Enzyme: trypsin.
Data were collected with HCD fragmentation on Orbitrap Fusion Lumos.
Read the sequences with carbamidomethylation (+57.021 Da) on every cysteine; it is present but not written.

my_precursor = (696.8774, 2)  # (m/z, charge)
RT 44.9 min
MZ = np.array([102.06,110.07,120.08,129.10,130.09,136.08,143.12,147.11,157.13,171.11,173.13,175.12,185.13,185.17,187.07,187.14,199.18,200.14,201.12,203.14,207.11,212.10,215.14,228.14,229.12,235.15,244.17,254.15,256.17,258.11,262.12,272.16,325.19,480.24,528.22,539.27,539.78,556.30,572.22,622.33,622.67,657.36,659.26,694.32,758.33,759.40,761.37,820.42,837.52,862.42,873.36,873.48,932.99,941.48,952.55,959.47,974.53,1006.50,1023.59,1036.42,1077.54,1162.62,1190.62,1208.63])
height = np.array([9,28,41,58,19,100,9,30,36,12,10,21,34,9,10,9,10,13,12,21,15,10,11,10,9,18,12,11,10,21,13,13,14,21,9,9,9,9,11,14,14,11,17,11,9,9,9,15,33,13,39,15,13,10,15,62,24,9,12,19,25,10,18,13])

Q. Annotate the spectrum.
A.
imm F: 120.08
a2: 157.13
b2: 185.13
b10: 1077.54
y9: 974.53
y2: 203.14
b11: 1190.62
y8: 873.48
b3: 272.16
y11: 1208.63
a3: 244.17
b3-H2O: 254.15
a11: 1162.62
b10^2+ M+1: 539.78
imm E: 102.06
b10^2+: 539.27

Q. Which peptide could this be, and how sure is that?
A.
1) LASFTTGRENILA (confidence 99%)

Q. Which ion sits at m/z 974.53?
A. That's y9 at m/z 974.53, in other words the last 9 residues (TTGRENILA), charge 1+.

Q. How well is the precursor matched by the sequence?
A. The error is -0.5 ppm, given a calculated m/z of 696.8777.